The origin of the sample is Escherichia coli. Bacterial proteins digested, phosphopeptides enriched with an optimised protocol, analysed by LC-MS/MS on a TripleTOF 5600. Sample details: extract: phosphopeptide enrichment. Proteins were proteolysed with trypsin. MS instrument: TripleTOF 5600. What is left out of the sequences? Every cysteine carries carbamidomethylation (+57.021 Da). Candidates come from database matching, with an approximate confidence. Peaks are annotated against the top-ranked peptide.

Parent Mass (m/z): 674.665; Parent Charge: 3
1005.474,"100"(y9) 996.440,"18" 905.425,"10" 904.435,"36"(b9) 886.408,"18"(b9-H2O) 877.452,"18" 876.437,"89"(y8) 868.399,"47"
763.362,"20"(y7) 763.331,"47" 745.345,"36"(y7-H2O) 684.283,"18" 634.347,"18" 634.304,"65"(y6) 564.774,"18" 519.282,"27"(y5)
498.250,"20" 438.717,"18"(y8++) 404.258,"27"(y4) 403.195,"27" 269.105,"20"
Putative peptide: ALTEETGTTIEIEDDGTVK
Confidence: 0.90
Mods: none
Formula: C84H140N20O37
Calculated mass: 2020.9688 Da
Intensity explained: 63%
Bonds covered: 7 of 18
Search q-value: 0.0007
Organism: Escherichia coli
Residues the ladder does not order: A1-T9, G16-K19